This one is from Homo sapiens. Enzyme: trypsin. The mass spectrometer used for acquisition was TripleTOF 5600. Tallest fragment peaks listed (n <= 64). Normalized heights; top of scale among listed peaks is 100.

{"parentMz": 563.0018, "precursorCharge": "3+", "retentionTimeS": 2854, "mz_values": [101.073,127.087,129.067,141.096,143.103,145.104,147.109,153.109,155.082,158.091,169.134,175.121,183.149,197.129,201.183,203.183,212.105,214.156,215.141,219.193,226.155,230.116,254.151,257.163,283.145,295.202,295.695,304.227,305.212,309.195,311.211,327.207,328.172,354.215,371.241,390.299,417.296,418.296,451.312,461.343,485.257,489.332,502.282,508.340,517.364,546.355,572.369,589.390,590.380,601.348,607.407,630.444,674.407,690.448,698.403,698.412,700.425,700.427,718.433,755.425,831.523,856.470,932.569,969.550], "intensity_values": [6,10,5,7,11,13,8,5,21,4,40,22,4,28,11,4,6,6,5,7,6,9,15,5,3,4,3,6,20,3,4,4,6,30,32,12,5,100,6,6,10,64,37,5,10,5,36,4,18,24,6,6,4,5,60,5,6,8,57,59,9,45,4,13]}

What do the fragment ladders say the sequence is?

Since the precursor at m/z 563.0018 has charge 3+, its neutral mass is 1685.984 Da.

y ladder from the C-terminus, baseline water + proton = 19.018:
y1 175.121: +156.103 = R
y3 371.241: +196.120 = a gap that could be P + V
y4 502.282: +131.041 = M
y5 601.348: +99.066 = V
y6 698.403: +97.055 = P
y7 755.425: +57.022 = G
y8 856.470: +101.045 = T
y9 969.550: +113.080 = L/I
Last y -> MH+ (whole peptide): 717.44 = an unresolved gap

Start at 1.007 (a proton) and follow the b series from the N-terminus:
b1 418.296: +417.289 = L/I with the terminal +304.21
b2 489.332: +71.036 = A
b3 590.380: +101.048 = T
b4 718.433: +128.053 = Q
b5 831.523: +113.090 = L/I
b6 932.569: +101.046 = T

So far the sequence reads (+304.21)-LATQLTGPVM[gap 196.120]R, with masses in place of the unread parts. L is written for L/I.

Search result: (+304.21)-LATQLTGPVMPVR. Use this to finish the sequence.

196.120: PV, 196.121 by calculation
The peptide's calculated mass is 1685.981 Da.

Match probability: 99%
Fragment ions:
internal-GP-28	127.087
internal-GP	155.082
y(1)-17	158.091
internal-PV-28	169.134
y(1)	175.121
internal-PV	197.129
internal-TQ-18	212.105
internal-LT	215.141
internal-TQ	230.116
internal-GPV	254.151
y(2)-17	257.163
tag ion	305.212
y(3)-17	354.215
y(3)	371.241
a(1)	390.299
b(1)	418.296
a(2)	461.343
y(4)-17	485.257
b(2)	489.332
y(4)	502.282
b(3)-18	572.369
b(3)	590.380
y(5)	601.348
a(4)	690.448
y(6)	698.403
b(4)-18	700.427
b(4)	718.433
y(7)	755.425
b(5)	831.523
y(8)	856.470
b(6)	932.569
y(9)	969.550